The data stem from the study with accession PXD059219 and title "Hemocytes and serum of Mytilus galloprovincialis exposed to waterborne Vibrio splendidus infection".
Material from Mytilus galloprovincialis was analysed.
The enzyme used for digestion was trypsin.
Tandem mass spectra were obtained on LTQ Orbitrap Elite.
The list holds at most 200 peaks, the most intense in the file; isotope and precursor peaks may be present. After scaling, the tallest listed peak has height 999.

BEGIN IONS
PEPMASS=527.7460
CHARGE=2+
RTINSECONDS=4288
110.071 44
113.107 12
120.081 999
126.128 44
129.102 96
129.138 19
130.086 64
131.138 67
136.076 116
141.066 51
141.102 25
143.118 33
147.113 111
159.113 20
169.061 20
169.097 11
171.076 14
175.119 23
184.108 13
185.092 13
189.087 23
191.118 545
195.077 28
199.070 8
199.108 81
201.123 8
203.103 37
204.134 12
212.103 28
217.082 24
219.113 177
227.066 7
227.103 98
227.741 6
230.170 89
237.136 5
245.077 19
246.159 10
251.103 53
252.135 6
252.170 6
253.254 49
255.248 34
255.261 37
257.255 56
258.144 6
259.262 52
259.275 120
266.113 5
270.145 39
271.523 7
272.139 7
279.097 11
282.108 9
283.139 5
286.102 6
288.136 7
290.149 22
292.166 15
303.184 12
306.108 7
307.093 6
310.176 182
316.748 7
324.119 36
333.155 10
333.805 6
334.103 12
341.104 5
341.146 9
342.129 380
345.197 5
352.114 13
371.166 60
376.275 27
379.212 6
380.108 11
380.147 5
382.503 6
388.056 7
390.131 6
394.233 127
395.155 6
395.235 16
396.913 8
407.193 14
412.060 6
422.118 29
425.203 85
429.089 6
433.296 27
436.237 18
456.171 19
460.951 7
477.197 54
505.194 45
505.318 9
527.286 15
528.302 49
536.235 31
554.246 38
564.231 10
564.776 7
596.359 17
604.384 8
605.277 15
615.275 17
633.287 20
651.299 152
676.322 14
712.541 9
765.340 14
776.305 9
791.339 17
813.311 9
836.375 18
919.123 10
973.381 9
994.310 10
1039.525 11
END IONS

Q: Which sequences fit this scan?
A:
* AFANPEDYK (99%)

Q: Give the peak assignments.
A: 120.081: immonium F; 129.102: y1-H2O; 130.086: y1-NH3; 136.076: immonium Y; 147.113: y1; 184.108: internal NP-CO; 191.118: a2; 199.108: internal PE-CO; 212.103: internal NP; 217.082: internal ED-CO; 219.113: b2; 227.066: internal ED-H2O; 227.103: internal PE; 245.077: internal ED; 251.103: internal DY-CO; 272.139: b3-H2O; 279.097: internal DY; 283.139: internal ANP; 290.149: b3; 292.166: y2-H2O; 310.176: y2; 324.119: internal PED-H2O; 333.155: internal FAN; 341.146: internal NPE; 342.129: internal PED; 407.193: y3-H2O; 425.203: y3; 456.171: internal NPED; 505.194: internal PEDY; 536.235: y4-H2O; 554.246: y4; 633.287: y5-H2O; 651.299: y5; 765.340: y6; 836.375: y7

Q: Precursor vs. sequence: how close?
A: The expected m/z is 527.7456, making the error +0.7 ppm.

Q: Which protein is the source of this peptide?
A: Microsomal glutathione S-transferase 1 (MGAL_10B073910, A0A8B6DP64), residues 42 to 50.

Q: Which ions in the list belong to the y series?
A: y1, y2, y3, y4, y5, y6 and y7.

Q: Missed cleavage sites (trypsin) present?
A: There are none.